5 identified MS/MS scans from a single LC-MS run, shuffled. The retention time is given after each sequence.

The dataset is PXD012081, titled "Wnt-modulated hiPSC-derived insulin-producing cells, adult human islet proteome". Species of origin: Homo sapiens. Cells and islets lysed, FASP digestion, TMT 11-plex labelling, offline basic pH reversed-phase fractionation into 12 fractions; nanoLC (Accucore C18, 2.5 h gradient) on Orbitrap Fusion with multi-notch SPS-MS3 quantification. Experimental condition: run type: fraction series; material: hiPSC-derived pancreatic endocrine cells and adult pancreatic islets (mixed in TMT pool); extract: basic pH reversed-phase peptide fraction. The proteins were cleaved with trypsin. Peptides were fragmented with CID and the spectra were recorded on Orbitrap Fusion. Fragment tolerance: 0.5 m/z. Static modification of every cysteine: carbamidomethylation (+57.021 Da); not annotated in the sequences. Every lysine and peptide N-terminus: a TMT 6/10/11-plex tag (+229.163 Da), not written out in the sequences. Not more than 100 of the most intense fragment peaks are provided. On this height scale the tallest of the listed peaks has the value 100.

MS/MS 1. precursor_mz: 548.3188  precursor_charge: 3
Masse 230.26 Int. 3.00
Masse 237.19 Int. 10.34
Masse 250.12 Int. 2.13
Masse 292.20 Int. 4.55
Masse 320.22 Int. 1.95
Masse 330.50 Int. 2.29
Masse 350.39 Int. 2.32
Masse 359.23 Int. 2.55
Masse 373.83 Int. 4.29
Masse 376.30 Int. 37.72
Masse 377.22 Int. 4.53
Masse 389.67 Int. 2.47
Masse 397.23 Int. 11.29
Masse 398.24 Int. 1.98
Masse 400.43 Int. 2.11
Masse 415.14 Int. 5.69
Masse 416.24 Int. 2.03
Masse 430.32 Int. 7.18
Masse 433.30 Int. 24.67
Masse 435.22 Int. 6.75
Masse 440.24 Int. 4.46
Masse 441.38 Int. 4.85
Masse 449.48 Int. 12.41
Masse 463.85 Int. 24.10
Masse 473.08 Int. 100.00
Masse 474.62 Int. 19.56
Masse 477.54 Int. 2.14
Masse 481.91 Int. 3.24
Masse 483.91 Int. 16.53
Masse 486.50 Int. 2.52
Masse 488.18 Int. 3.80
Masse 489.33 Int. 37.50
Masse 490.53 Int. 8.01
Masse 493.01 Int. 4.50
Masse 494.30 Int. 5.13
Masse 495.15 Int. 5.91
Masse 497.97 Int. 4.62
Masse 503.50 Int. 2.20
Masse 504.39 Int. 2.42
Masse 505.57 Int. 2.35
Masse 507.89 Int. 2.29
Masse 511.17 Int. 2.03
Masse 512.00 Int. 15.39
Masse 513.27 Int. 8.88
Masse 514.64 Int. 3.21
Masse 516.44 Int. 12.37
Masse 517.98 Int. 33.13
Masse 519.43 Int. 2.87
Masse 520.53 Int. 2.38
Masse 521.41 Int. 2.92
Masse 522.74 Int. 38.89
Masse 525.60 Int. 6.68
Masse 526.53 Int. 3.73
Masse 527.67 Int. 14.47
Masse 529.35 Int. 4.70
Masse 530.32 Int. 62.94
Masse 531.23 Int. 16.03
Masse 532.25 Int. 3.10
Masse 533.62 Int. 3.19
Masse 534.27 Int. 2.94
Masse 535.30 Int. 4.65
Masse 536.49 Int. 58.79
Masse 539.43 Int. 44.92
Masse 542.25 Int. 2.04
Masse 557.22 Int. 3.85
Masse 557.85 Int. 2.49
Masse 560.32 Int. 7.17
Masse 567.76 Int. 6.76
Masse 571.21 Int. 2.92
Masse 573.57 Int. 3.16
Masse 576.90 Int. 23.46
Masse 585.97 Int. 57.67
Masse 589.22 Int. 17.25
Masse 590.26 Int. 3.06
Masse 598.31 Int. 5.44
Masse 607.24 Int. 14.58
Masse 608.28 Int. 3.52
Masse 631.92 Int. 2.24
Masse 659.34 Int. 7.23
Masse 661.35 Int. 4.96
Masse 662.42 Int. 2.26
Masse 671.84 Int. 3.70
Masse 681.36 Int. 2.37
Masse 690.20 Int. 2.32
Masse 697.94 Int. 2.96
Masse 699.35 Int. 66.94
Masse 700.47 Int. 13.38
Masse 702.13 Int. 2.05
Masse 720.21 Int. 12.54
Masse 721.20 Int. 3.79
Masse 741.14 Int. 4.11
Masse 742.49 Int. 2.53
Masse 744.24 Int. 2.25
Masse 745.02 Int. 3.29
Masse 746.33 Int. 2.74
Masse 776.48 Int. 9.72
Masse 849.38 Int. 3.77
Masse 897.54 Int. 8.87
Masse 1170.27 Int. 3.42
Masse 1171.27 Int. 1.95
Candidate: LSPATPTSEGPK
Probability: 99%
Marked peaks:
y2^2 237.19
y1-NH3 359.23
y1 376.30
y1 iso1 377.22
b2 430.32
b7^2 449.48
y7-H2O^2 463.85
y7^2 473.08
b8-H2O^2 483.91
y3-NH3 513.27
y3 530.32
y3 iso1 531.23
b10-H2O^2 576.90
b10^2 585.97
b4 598.31
y10^2 607.24
y4 659.34
b5-H2O 681.36
b5 699.35
b5 iso1 700.47
y5 746.33
b7 897.54
Retention time: 53.7 min

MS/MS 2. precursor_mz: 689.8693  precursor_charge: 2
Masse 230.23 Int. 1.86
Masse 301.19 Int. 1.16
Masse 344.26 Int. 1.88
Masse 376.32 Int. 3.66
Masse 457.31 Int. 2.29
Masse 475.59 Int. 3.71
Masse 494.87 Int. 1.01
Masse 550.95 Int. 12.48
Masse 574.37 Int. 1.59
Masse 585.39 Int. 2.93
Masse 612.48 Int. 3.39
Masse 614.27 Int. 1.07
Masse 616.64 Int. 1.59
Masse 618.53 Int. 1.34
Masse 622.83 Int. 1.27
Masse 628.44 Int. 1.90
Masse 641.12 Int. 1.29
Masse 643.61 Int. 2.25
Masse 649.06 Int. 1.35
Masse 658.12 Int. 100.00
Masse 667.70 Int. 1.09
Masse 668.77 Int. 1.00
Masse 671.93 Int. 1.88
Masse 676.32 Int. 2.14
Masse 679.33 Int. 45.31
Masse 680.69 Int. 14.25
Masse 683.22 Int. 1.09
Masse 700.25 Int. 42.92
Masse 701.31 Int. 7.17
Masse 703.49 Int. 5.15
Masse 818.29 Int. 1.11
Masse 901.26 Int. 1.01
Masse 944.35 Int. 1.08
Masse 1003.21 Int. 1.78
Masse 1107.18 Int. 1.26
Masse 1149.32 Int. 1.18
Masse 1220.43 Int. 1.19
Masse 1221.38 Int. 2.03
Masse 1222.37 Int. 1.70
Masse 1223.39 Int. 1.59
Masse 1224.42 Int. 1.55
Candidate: NLQDPFYPR
Probability: 99%
Marked peaks:
b2 457.31
b3 585.39
y5 679.33
prec-H2O^2 680.69
b4 700.25
b4 iso1 701.31
Retention time: 87.2 min

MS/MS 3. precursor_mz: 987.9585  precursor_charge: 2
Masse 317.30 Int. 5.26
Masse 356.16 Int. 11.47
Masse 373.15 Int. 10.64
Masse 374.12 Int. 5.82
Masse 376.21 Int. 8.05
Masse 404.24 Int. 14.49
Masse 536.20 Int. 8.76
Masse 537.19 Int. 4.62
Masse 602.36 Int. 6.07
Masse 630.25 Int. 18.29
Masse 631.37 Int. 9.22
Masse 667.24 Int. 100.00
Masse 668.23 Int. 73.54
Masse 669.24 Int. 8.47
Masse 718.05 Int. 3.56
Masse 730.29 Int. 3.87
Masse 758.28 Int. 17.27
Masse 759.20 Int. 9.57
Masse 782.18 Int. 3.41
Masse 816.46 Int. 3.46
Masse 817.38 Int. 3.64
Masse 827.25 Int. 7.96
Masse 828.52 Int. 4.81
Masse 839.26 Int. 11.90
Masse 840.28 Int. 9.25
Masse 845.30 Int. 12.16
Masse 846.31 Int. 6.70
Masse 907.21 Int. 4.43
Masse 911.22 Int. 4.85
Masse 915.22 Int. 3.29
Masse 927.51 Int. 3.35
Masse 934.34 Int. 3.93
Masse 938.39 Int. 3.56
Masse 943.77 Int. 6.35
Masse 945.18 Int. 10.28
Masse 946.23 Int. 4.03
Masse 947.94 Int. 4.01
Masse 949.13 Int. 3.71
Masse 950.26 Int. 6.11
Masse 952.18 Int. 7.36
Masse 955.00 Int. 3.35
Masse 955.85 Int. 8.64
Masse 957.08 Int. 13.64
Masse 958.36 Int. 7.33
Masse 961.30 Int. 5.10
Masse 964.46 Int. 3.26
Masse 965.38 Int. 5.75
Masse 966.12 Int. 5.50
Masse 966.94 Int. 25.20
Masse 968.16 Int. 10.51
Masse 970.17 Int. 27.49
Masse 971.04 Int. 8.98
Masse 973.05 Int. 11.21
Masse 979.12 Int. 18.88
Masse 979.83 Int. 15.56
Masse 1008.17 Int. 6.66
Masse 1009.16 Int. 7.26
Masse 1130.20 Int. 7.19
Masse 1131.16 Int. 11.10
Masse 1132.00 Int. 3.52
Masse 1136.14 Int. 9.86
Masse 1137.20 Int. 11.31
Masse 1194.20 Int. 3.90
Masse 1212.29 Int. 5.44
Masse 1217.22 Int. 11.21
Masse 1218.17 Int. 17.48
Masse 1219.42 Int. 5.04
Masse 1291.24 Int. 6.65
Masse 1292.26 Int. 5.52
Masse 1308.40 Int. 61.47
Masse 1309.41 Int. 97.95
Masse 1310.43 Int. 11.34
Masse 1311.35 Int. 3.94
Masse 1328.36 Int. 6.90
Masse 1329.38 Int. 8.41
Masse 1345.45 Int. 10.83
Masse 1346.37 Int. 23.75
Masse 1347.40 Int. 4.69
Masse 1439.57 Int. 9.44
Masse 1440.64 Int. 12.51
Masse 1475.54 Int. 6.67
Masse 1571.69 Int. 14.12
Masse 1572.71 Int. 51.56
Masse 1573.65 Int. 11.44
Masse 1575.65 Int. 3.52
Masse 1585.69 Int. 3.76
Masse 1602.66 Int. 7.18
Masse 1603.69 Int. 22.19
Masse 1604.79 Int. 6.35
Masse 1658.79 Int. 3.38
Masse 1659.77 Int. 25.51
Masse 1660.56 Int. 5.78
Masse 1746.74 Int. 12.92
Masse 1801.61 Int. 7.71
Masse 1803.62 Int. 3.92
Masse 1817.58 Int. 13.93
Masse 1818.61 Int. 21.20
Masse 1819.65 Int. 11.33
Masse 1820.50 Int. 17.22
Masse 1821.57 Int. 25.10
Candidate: SSPEQSYQGDMYPTR
Probability: 99%
Marked peaks:
b1 317.30
y3-NH3 356.16
y3 373.15
a2 376.21
b2 404.24
y4 536.20
a4 602.36
b4 630.25
b4 iso1 631.37
y5 667.24
a5 730.29
b5 758.28
b5 iso1 759.20
y6 782.18
a6 817.38
b6-H2O 827.25
y7 839.26
b6 845.30
b6 iso1 846.31
y8-NH3 950.26
prec-H2O^2 979.12
y10 1217.22
b10 1308.40
y11 1345.45
b11 1439.57
y13 1571.69
b12-NH3 1585.69
b12 1602.66
y14 1658.79
Retention time: 37.7 min

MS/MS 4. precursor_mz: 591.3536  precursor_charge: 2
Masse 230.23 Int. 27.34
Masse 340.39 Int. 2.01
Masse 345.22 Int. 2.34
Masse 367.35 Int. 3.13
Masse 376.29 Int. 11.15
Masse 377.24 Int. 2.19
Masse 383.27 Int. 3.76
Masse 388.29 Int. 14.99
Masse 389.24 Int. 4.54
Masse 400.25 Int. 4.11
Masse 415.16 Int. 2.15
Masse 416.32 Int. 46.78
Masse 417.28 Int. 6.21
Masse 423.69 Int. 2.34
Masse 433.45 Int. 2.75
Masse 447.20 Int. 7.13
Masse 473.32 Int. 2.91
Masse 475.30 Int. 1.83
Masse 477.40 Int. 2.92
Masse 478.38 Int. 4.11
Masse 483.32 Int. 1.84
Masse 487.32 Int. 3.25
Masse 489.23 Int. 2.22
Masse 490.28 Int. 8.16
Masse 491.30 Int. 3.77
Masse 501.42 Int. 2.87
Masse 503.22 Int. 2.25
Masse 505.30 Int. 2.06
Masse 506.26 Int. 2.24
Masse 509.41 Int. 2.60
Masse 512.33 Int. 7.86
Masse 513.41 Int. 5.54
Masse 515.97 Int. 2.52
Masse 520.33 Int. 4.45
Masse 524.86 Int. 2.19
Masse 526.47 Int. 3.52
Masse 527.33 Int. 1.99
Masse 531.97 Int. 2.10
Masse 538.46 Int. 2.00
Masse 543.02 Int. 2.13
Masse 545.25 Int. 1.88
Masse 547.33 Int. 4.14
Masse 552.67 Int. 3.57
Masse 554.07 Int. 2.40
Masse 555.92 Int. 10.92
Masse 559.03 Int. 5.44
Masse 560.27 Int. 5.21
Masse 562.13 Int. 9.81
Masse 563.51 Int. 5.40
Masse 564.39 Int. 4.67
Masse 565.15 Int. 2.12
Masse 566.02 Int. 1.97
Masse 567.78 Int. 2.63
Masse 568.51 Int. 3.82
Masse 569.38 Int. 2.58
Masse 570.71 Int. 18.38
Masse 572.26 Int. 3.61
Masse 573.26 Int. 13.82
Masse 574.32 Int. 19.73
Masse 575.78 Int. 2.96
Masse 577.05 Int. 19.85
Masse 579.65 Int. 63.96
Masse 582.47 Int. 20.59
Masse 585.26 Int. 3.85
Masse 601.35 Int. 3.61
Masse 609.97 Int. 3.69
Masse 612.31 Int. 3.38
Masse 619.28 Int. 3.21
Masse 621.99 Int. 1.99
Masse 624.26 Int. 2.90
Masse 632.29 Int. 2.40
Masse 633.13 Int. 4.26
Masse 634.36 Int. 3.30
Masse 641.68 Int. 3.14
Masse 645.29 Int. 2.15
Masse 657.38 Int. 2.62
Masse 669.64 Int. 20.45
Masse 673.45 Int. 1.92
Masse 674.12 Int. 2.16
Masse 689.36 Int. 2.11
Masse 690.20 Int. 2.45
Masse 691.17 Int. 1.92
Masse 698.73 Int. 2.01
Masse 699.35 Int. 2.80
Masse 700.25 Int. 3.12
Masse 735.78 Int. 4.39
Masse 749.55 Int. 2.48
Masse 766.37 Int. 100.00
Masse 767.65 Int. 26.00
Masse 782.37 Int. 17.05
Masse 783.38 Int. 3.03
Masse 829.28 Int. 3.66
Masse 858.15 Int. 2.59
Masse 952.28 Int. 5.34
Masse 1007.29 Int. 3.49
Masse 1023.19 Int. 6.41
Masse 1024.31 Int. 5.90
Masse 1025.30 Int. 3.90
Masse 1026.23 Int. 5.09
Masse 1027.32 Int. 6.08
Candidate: WPGVLPAGR
Probability: 95%
Marked peaks:
a1 388.29
y4 400.25
b1 416.32
b1 iso1 417.28
b3 570.71
prec-H2O^2 582.47
y7 or b4 669.64
y8 766.37
b5 782.37
b5 iso1 783.38
Retention time: 101.3 min

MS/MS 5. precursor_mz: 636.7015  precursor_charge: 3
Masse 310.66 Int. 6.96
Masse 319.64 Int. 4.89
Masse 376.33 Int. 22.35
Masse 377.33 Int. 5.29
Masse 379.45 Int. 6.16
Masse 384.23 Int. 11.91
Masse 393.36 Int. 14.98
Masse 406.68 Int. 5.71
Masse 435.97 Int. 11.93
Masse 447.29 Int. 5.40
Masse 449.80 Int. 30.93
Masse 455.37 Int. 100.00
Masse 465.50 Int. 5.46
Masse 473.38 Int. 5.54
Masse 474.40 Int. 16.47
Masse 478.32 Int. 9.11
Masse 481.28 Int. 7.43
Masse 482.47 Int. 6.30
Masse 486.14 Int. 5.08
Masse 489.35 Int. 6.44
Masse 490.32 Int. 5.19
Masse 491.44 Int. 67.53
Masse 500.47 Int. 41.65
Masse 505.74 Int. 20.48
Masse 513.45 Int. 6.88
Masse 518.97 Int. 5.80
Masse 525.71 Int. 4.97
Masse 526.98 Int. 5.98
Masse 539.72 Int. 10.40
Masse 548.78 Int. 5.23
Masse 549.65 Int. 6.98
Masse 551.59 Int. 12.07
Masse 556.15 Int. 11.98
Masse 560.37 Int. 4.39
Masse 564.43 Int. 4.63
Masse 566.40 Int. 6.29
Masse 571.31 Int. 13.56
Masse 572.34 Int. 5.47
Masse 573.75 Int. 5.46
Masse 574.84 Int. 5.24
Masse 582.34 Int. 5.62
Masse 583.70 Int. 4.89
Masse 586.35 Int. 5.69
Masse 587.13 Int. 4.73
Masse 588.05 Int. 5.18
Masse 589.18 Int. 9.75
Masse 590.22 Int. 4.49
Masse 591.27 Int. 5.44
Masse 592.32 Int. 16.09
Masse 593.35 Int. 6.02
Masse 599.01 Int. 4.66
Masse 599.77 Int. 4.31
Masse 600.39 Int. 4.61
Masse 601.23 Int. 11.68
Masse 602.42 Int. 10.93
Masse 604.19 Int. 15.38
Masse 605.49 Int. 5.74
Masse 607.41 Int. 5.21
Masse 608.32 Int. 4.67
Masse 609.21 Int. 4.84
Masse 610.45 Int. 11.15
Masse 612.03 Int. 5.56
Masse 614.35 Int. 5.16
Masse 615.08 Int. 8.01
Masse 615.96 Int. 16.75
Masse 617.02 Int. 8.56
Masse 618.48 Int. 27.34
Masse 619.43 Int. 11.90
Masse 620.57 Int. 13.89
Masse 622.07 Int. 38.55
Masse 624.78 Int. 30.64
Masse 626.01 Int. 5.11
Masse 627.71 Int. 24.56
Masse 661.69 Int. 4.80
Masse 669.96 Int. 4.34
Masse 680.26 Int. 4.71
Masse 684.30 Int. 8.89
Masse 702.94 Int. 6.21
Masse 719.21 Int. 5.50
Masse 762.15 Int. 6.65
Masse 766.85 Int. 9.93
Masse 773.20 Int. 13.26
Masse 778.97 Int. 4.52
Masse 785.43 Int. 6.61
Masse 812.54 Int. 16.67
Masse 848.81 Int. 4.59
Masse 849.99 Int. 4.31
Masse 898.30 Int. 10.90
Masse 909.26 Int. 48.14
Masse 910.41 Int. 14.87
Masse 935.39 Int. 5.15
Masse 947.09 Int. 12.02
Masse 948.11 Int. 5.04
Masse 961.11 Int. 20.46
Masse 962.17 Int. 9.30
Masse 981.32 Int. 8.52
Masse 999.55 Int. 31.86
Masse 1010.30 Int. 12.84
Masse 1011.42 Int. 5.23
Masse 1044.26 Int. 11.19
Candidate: ALHSFITPPTTPQLR
Probability: 98%
Marked peaks:
b5^2 393.36
b6^2 449.80
y8^2 455.37
b7-H2O^2 491.44
b7^2 500.47
y9^2 505.74
y5 614.35
b5 785.43
y7 812.54
y8 909.26
y8 iso1 910.41
b7 999.55
Retention time: 128.6 min